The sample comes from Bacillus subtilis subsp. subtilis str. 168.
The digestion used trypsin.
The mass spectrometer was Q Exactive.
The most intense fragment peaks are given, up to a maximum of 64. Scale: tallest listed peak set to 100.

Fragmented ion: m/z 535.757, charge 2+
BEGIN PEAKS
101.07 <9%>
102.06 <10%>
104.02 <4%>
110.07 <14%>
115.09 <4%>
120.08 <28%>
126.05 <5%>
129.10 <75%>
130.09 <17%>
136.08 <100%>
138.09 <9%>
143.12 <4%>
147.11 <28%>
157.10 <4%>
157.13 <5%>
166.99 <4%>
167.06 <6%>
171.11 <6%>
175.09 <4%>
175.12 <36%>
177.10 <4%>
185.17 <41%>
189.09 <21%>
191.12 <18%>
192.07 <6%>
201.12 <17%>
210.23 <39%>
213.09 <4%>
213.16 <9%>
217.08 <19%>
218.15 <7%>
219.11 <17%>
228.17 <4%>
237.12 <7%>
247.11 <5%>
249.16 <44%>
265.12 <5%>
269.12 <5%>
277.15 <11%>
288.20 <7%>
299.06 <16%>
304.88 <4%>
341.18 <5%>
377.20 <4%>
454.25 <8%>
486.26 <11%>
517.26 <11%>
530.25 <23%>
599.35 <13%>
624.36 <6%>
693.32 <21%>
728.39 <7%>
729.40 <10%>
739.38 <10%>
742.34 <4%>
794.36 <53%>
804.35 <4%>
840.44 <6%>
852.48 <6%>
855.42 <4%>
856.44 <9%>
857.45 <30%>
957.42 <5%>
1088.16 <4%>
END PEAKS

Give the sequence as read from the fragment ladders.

Precursor m/z 535.757, charge 2+, neutral mass 1069.499 Da.

y series | from C-terminus | start H2O + H+ (19.018):
y1 175.12: +156.10 = R
y ion 530.25: +355.13 = a gap, not read here
y ion 693.32: +163.07 = Y
y ion 794.36: +101.04 = T
y ion 957.42: +163.06 = Y
Gap between the last y ion and the whole peptide (MH+): 113.09 = L/I

The steps fix LYTY[gap 355.13]R, where a mass stands for residues that they leave open. Mass does not tell L from I, so L stands for either.

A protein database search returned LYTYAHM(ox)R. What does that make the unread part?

AHM(ox) accounts for the 355.13 gap (calc. 355.131).
Whole peptide: calculated 1069.502 Da, measured 1069.499.

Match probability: 99%
Fragment assignments:
mz,ion
175.12,y1+
530.25,y4+
693.32,y5+
794.36,y6+
957.42,y7+
277.15,b2+
249.16,a2+
110.07,imm H
136.08,imm Y